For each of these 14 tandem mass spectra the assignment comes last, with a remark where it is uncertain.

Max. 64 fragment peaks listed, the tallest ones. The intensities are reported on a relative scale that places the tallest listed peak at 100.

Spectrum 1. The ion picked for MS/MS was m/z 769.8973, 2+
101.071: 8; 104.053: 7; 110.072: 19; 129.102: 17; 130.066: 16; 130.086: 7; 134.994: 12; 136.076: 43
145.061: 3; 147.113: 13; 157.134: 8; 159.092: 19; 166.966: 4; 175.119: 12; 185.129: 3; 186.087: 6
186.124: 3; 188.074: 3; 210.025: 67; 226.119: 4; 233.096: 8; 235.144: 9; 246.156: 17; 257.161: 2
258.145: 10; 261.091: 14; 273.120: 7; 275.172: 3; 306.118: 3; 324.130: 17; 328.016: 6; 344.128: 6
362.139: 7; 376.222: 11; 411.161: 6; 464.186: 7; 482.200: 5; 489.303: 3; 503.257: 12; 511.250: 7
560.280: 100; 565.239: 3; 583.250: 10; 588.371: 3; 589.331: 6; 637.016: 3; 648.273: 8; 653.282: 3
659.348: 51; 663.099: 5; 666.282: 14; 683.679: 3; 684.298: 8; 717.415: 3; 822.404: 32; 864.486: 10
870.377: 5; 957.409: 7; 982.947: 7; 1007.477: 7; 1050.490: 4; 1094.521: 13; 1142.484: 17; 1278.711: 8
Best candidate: METAGK[+57.0215]FEVLTQK - favoured, 70%
Peak assignments: 147.113 is y_1, 275.172 is y_2, 376.222 is y_3, 489.303 is y_4, 588.371 is y_5, 717.415 is y_6, 864.486 is y_7, 589.331 is y_10++, 1278.711 is y_11, 261.091 is b_2, 362.139 is b_3, 1050.490 is b_9, 129.102 is y_1-H2O, 130.086 is y_1-NH3, 257.161 is y_2-H2O, 258.145 is y_2-NH3, 344.128 is b_3-H2O, 233.096 is a_2, 101.071 is Imm-Q, 104.053 is Imm-M

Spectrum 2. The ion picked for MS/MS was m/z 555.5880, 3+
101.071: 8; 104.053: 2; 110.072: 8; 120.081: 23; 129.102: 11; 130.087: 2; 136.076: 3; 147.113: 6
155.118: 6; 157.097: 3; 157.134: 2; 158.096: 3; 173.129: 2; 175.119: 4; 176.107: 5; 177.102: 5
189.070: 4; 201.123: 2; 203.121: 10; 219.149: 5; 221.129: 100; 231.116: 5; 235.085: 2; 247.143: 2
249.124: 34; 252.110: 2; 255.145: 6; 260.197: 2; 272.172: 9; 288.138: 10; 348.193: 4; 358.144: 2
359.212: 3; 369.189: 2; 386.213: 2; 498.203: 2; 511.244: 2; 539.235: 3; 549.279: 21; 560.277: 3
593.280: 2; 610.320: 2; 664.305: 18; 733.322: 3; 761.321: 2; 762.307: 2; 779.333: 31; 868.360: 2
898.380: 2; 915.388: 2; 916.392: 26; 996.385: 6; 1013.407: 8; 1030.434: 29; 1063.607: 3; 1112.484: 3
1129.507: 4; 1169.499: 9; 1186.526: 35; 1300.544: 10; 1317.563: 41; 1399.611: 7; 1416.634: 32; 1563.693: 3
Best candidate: TFVMGVNHN[+0.9840]DYNPR - secure, 99%
Bond coverage: 13 of 13
Peak assignments: 175.119 is y_1, 272.172 is y_2, 386.213 is y_3, 549.279 is y_4, 664.305 is y_5, 779.333 is y_6, 916.392 is y_7, 1030.434 is y_8, 1129.507 is y_9, 1186.526 is y_10, 1317.563 is y_11, 1416.634 is y_12, 1563.693 is y_13, 249.124 is b_2, 348.193 is b_3, 255.145 is y_2-NH3, 369.189 is y_3-NH3, 761.321 is y_6-H2O, 762.307 is y_6-NH3, 898.380 is y_7-H2O, 1013.407 is y_8-NH3, 1112.484 is y_9-NH3, 1169.499 is y_10-NH3, 1300.544 is y_11-NH3, 1399.611 is y_12-NH3, 231.116 is b_2-H2O, 221.129 is a_2, 129.102 is internal-GV-CO, 157.097 is internal-GV, 189.070 is internal-MG, 219.149 is internal-FV-CO, 247.143 is internal-FV, 252.110 is internal-NH, 288.138 is internal-VMG, 104.053 is Imm-M, 110.072 is Imm-H, 120.081 is Imm-F, 136.076 is Imm-Y

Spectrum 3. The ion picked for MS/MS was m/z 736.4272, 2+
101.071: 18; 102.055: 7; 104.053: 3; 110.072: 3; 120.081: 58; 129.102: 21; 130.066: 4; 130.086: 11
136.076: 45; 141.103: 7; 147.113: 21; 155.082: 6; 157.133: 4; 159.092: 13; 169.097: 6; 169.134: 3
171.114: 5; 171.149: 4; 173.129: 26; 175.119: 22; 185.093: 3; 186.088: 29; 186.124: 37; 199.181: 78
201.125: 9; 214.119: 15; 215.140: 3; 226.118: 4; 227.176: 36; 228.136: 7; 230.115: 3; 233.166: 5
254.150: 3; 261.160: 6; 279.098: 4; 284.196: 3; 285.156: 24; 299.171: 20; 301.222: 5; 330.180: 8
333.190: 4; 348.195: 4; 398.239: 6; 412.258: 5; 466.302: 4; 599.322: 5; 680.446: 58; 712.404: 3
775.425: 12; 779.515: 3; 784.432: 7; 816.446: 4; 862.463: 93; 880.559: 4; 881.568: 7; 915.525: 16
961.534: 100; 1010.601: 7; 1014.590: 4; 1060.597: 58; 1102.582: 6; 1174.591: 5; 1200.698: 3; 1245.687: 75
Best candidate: LIGQVVSS[+27.9949]LTASLR - outside chance, 35%; or LIGQVVSSLTAS[+27.9949]LR - outside chance, 30%; or LIGQVVSSLT[+27.9949]ASLR - outside chance, 20%
Organism: Trypanosoma brucei
Peak assignments for the first candidate: 175.119 is y_1, 775.425 is y_7, 862.463 is y_8, 961.534 is y_9, 1060.597 is y_10, 1245.687 is y_12, 227.176 is b_2, 284.196 is b_3, 412.258 is b_4, 199.181 is a_2, 171.114 is internal-IG, 173.129 is internal-SL-CO, 186.088 is internal-GQ, 201.125 is internal-SL, 215.140 is internal-LT, 228.136 is internal-QV, 285.156 is internal-GQV, 299.171 is internal-IGQ, 398.239 is internal-IGQV, 101.071 is Imm-Q

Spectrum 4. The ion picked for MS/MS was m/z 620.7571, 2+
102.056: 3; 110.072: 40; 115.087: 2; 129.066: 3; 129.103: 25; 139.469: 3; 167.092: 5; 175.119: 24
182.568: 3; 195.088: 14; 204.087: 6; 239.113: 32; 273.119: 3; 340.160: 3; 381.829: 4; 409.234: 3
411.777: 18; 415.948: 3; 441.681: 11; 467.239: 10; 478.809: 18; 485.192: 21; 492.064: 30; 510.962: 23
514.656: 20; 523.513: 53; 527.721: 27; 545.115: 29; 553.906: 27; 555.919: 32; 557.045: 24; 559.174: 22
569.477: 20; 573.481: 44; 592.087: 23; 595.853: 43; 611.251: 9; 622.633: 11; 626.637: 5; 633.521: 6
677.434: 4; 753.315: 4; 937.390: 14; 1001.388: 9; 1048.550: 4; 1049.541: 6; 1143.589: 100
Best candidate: THTM[+15.9949]GGYGEDR selected as M+1 - uncertain, 40%
Peak assignments: 175.119 is y_1, 753.315 is y_7, 1001.388 is y_9, 239.113 is b_2, 340.160 is b_3, 273.119 is y_2-NH3, 611.251 is parent-H2O++, 102.056 is Imm-E, 110.072 is Imm-H

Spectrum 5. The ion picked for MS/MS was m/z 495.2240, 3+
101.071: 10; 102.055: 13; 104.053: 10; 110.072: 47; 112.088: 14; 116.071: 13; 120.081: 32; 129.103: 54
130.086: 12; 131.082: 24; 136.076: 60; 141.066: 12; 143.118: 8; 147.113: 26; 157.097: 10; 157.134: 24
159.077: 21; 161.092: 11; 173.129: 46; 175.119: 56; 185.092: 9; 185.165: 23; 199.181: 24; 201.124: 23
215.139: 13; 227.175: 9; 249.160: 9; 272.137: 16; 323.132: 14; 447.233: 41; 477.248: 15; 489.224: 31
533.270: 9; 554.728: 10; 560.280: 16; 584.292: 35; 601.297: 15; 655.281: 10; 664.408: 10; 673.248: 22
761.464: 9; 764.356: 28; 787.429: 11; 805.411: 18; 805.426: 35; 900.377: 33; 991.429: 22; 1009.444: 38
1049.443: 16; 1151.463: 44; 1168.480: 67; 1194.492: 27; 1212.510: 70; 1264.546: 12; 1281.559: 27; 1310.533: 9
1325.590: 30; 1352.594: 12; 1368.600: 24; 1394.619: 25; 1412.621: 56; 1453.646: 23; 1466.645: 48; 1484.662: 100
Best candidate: ASIYAEINHGTNR + a calcium ion in place of two protons (+37.947 Da) (site open) - probable, 90%
Organism: Trypanosoma brucei
Peak assignments: 175.119 is y_1, 447.233 is y_4, 584.292 is y_5, 1049.443 is y_9, 1212.510 is y_10, 1325.590 is y_11, 1412.621 is y_12, 159.077 is b_2, 673.248 is b_6, 900.377 is b_8, 655.281 is b_12++, 272.137 is y_2-NH3, 1194.492 is y_10-H2O, 1394.619 is y_12-H2O, 141.066 is b_2-H2O, 131.082 is a_2, 489.224 is parent-H2O+++, 110.072 is Imm-H, 112.088 is Imm-R-NH3, 136.076 is Imm-Y

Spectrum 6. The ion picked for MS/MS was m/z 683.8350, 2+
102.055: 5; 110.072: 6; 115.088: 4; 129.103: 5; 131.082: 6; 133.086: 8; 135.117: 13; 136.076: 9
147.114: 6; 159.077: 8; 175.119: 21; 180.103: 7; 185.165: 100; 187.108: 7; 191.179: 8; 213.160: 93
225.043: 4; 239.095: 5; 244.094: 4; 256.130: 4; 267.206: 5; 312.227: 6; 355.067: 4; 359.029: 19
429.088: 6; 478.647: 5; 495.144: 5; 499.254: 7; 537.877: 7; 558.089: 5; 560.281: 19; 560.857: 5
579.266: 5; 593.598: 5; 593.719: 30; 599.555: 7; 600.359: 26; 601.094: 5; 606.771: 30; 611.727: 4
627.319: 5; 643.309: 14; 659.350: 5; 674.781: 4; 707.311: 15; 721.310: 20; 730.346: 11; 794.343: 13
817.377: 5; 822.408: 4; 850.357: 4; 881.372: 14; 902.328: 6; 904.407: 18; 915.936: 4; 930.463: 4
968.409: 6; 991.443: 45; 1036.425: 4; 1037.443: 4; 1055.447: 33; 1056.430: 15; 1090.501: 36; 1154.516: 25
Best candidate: VIVSSSSGAS[+27.9949]AAM[+15.9949]R - probable, 85%
Bond coverage: 8 of 13
Organism: Trypanosoma brucei
Peak assignments: 175.119 is y_1, 579.266 is y_5, 707.311 is y_7, 794.343 is y_8, 881.372 is y_9, 968.409 is y_10, 1055.447 is y_11, 1154.516 is y_12, 213.160 is b_2, 312.227 is b_3, 730.346 is y_8-CH4SO, 817.377 is y_9-CH4SO, 904.407 is y_10-CH4SO, 991.443 is y_11-CH4SO, 1037.443 is y_11-H2O, 185.165 is a_2, 244.094 is internal-GAS[+27.9949]

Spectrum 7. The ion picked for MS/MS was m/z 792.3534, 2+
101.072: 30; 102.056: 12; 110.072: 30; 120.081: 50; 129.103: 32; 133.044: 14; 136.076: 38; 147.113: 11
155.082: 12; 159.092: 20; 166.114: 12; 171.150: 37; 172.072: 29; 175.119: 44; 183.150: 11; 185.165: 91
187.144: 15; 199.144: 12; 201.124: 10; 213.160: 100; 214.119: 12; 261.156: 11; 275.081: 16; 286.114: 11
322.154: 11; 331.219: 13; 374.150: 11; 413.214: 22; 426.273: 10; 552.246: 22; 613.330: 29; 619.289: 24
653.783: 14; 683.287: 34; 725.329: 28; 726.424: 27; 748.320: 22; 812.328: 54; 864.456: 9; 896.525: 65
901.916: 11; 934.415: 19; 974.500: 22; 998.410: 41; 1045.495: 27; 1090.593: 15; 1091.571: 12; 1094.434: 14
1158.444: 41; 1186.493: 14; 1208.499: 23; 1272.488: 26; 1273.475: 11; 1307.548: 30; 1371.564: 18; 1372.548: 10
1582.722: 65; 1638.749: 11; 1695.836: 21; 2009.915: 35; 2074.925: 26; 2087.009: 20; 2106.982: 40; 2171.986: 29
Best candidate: IVVNC[+57.0215]WEMSE[+14.0157]M[+15.9949]R - probable, 90%
Bond coverage: 9 of 11
Peak assignments: 175.119 is y_1, 322.154 is y_2, 552.246 is y_4, 683.287 is y_5, 812.328 is y_6, 998.410 is y_7, 1158.444 is y_8, 1272.488 is y_9, 1371.564 is y_10, 213.160 is b_2, 426.273 is b_4, 619.289 is y_5-CH4SO, 934.415 is y_7-CH4SO, 1307.548 is y_10-CH4SO, 185.165 is a_2, 374.150 is internal-VNC[+57.0215], 102.056 is Imm-E, 133.044 is Imm-C(cam), 159.092 is Imm-W

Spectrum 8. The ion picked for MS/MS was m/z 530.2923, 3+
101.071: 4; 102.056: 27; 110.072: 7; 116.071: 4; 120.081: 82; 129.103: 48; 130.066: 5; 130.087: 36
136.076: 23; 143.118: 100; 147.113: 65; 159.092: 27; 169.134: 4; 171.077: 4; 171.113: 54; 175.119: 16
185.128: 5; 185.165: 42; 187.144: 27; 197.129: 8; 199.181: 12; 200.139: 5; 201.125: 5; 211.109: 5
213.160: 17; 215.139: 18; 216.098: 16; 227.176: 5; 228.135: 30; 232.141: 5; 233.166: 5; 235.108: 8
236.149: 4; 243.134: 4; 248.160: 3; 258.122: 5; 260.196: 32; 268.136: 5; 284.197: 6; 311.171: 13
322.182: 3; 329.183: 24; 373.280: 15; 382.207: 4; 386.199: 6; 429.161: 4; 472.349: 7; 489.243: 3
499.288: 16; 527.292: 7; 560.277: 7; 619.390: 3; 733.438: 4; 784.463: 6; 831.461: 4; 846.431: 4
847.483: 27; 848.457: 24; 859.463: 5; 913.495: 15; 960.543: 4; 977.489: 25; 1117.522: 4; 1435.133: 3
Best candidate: AVLNTLEN[+0.9840]NM[+15.9949]VLLK - favoured, 80%; or AVLNTLENN[+0.9840]M[+15.9949]VLLK - outside chance, 20%
Organism: Trypanosoma brucei
Peak assignments for the first candidate: 147.113 is y_1, 260.196 is y_2, 373.280 is y_3, 187.144 is y_3++, 472.349 is y_4, 619.390 is y_5, 733.438 is y_6, 848.457 is y_7, 977.489 is y_8, 171.113 is b_2, 284.197 is b_3, 499.288 is b_5, 1117.522 is b_10, 129.103 is y_1-H2O, 130.087 is y_1-NH3, 913.495 is y_8-CH4SO, 143.118 is a_2, 185.165 is internal-VL-CO, 197.129 is internal-TL-H2O, 199.181 is internal-LL-CO, 200.139 is internal-LN-CO, 213.160 is internal-VL, 215.139 is internal-TL, 216.098 is internal-NT, 227.176 is internal-LL, 228.135 is internal-LN, 243.134 is internal-LE, 311.171 is internal-LNT-H2O, 329.183 is internal-LNT, 102.056 is Imm-E

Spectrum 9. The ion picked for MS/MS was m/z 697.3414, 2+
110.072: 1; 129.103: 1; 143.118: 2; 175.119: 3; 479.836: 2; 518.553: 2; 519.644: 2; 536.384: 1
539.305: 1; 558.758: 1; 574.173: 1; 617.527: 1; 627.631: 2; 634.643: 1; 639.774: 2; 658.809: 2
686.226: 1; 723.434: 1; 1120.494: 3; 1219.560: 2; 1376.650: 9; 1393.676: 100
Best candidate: C[+57.0215]N[-17.0265]RQEAIHQVR - outside chance, 25%; or C[+57.0215]NRQ[-17.0265]EAIHQVR - outside chance, 10%
Peak assignments for the first candidate: 175.119 is y_1, 539.305 is y_4, 1120.494 is b_9, 1219.560 is b_10, 1393.676 is parent, 110.072 is Imm-H

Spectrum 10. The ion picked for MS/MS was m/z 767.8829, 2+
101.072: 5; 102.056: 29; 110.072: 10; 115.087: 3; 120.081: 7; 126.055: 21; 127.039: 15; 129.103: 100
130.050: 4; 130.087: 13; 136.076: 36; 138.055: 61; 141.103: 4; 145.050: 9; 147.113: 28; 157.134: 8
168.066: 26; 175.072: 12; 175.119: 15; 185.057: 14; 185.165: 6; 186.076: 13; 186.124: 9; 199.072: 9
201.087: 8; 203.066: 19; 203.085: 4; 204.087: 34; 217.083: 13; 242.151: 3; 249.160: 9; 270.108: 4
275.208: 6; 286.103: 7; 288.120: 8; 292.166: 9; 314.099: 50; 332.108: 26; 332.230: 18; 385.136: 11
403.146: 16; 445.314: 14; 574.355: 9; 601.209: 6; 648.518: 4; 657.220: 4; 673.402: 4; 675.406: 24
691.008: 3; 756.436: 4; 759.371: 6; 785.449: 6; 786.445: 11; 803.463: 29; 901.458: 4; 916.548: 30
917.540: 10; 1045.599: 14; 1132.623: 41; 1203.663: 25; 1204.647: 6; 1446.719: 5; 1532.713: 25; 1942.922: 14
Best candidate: DSEASEIQTELK[+57.0215]K - favoured, 75%
Peak assignments: 147.113 is y_1, 332.230 is y_2, 445.314 is y_3, 574.355 is y_4, 675.406 is y_5, 803.463 is y_6, 916.548 is y_7, 1045.599 is y_8, 1132.623 is y_9, 1203.663 is y_10, 203.066 is b_2, 332.108 is b_3, 403.146 is b_4, 129.103 is y_1-H2O, 130.087 is y_1-NH3, 785.449 is y_6-H2O, 185.057 is b_2-H2O, 314.099 is b_3-H2O, 385.136 is b_4-H2O, 601.209 is b_6-H2O, 175.072 is a_2, 759.371 is parent-NH3++, 199.072 is internal-SE-H2O, 201.087 is internal-EA, 217.083 is internal-SE, 242.151 is internal-IQ, 270.108 is internal-SEA-H2O, 288.120 is internal-SEA, 101.072 is Imm-Q, 102.056 is Imm-E

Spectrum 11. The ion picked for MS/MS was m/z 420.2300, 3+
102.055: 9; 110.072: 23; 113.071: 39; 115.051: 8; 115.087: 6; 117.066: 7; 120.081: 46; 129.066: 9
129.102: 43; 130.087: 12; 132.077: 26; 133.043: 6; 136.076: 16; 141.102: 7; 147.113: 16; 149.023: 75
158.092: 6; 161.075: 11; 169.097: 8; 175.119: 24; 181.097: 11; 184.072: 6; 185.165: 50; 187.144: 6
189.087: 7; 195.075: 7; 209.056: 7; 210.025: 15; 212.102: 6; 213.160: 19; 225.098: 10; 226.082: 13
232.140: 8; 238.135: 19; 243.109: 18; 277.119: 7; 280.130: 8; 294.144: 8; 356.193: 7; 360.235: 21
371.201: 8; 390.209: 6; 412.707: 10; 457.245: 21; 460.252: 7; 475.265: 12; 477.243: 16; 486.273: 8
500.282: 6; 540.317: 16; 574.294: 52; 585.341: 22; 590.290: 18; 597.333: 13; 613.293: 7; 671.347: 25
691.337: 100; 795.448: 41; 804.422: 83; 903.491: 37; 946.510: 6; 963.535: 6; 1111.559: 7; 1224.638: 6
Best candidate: NQIVITN[+0.9840]DKGR - secure, 99%
Bond coverage: 9 of 10
Peak assignments: 175.119 is y_1, 232.140 is y_2, 360.235 is y_3, 475.265 is y_4, 238.135 is y_4++, 590.290 is y_5, 691.337 is y_6, 804.422 is y_7, 903.491 is y_8, 243.109 is b_2, 356.193 is b_3, 158.092 is y_1-NH3, 500.282 is y_9-NH3++, 225.098 is b_2-H2O, 226.082 is b_2-NH3

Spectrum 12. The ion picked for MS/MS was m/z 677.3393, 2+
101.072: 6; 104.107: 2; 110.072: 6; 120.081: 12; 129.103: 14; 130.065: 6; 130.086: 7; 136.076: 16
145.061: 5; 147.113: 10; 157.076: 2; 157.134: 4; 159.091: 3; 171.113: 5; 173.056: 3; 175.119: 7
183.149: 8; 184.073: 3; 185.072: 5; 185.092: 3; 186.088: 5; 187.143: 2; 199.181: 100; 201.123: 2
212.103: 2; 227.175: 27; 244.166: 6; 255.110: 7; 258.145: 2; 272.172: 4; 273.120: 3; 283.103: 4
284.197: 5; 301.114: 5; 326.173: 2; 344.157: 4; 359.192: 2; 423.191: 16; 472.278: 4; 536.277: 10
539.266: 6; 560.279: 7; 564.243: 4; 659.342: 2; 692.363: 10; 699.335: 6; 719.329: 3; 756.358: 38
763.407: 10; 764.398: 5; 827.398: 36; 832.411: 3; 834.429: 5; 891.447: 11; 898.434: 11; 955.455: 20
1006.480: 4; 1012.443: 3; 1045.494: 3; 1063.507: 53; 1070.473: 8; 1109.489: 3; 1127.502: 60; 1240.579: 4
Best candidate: ILGN[+0.9840]GAAGYLM[+15.9949]EK - secure, 99%
Bond coverage: 11 of 12
Peak assignments: 147.113 is y_1, 423.191 is y_3, 536.277 is y_4, 699.335 is y_5, 756.358 is y_6, 827.398 is y_7, 898.434 is y_8, 955.455 is y_9, 1070.473 is y_10, 1127.502 is y_11, 1240.579 is y_12, 227.175 is b_2, 284.197 is b_3, 129.103 is y_1-H2O, 130.086 is y_1-NH3, 258.145 is y_2-H2O, 359.192 is y_3-CH4SO, 472.278 is y_4-CH4SO, 692.363 is y_6-CH4SO, 1006.480 is y_10-CH4SO, 1063.507 is y_11-CH4SO, 1109.489 is y_11-H2O, 199.181 is a_2, 145.061 is internal-GN[+0.9840]-CO, 171.113 is internal-LG, 173.056 is internal-GN[+0.9840], 301.114 is internal-GN[+0.9840]GA, 136.076 is Imm-Y

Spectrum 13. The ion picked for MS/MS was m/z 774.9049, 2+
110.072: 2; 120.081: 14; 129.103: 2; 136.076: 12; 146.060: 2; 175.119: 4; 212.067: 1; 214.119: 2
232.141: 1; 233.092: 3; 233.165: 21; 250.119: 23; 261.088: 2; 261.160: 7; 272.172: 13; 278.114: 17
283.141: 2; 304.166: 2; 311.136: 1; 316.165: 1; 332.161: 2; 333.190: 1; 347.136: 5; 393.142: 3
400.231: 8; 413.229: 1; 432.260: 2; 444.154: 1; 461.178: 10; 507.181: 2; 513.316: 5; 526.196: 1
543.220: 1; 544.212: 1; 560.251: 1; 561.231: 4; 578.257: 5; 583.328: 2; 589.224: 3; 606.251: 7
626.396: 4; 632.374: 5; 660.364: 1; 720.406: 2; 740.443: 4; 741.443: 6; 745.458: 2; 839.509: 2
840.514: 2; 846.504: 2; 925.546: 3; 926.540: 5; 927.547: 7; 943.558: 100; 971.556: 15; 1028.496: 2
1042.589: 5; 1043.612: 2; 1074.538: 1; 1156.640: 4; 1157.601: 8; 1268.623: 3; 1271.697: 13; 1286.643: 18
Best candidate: NYS[+27.9949]NVPTISIVTGR - favoured, 80%
Peak assignments: 175.119 is y_1, 232.141 is y_2, 333.190 is y_3, 432.260 is y_4, 632.374 is y_6, 745.458 is y_7, 846.504 is y_8, 943.558 is y_9, 1271.697 is y_12, 278.114 is b_2, 393.142 is b_3, 507.181 is b_4, 606.251 is b_5, 316.165 is y_3-NH3, 925.546 is y_9-H2O, 926.540 is y_9-NH3, 261.088 is b_2-NH3, 589.224 is b_5-NH3, 250.119 is a_2, 578.257 is a_5, 214.119 is internal-NV, 136.076 is Imm-Y

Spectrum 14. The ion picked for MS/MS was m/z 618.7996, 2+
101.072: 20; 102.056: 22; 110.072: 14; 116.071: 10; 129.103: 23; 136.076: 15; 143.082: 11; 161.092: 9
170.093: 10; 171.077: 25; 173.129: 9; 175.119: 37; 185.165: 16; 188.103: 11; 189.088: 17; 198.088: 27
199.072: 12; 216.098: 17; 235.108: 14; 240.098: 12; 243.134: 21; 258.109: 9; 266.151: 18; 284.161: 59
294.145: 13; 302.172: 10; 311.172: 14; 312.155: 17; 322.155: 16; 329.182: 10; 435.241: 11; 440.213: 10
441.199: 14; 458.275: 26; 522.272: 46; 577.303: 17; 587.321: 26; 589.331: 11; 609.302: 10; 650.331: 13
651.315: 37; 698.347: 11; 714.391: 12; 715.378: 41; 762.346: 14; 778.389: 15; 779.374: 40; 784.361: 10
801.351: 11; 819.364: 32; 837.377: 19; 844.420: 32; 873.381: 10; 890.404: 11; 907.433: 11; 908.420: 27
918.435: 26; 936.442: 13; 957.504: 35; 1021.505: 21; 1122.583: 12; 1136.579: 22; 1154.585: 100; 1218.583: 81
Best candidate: QSLEQQ[+0.9840]SLM[+15.9949]R - probable, 90%; or QSLEQ[+0.9840]QSLM[+15.9949]R - outside chance, 10%
Bond coverage: 8 of 9
Organism: Trypanosoma brucei
Peak assignments for the first candidate: 175.119 is y_1, 322.155 is y_2, 435.241 is y_3, 522.272 is y_4, 651.315 is y_5, 779.374 is y_6, 908.420 is y_7, 1021.505 is y_8, 216.098 is b_2, 329.182 is b_3, 458.275 is y_4-CH4SO, 587.321 is y_5-CH4SO, 715.378 is y_6-CH4SO, 762.346 is y_6-NH3, 844.420 is y_7-CH4SO, 890.404 is y_7-H2O, 957.504 is y_8-CH4SO, 198.088 is b_2-H2O, 199.072 is b_2-NH3, 311.172 is b_3-H2O, 312.155 is b_3-NH3, 440.213 is b_4-H2O, 441.199 is b_4-NH3, 101.072 is a_1, 188.103 is a_2, 102.056 is Imm-E

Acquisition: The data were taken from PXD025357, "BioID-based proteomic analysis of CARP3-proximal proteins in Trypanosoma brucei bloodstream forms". The material is from Trypanosoma brucei. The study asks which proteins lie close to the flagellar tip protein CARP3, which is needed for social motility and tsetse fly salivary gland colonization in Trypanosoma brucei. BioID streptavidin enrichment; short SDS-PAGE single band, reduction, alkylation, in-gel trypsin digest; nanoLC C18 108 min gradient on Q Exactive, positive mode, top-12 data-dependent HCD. Protein cleavage by trypsin. The data come from Q Exactive. Note that fragments of known charge are reported as if singly charged.